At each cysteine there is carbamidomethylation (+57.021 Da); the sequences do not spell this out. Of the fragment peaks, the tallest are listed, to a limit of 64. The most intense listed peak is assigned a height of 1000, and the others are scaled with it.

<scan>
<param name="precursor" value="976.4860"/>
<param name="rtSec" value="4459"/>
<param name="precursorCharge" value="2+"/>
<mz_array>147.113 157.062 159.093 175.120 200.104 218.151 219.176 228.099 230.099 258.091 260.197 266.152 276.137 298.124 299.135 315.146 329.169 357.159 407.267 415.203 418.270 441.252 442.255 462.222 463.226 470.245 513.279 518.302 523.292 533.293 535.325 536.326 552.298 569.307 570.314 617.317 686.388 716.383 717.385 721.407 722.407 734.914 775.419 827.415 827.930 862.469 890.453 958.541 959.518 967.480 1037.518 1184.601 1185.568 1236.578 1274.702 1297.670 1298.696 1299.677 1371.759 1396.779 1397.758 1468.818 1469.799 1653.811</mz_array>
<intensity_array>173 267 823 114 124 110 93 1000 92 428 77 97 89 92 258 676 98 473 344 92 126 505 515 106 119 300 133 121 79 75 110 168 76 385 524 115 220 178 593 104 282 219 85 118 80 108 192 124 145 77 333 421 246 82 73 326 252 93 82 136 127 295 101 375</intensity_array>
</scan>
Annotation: 147.113 (y1); 157.062 (b1); 200.104 (a2); 218.151 (y2); 228.099 (b2); 299.135 (b3); 357.159 (internal-PCV); 418.270 (y4); 470.245 (internal-PCVL); 533.293 (y5); 617.317 (internal-PCVLF); 775.419 (y7); 827.415 (y14(2+)); 890.453 (y8); 967.480 (precursor-H2O(2+)); 1037.518 (y9); 1184.601 (y10); 1297.670 (y11); 1653.811 (y14)
Leading candidate: [Formyl]-QAAPCVLFFDELDSIAK (90%)
Modifications: formylation on the N-terminus
Chemical formula: C88H134N20O28S
Precursor error: +9.1 ppm
Intensity explained: 34%
Backbone bonds with an ion: 12 of 16
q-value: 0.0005
Source protein: Transitional endoplasmic reticulum ATPase (VCP, P55072)
Protein positions: 568-584
Observed mass: 1950.957 Da

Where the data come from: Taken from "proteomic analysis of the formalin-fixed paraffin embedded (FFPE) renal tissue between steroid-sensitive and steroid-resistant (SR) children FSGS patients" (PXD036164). The sample originates from Homo sapiens. Sample details: material: kidney biopsy, formalin-fixed paraffin-embedded; clinical group: focal segmental glomerulosclerosis (children). Proteins were subjected to digestion with trypsin. The fragmentation method was HCD, and the measurements were made on Q Exactive HF.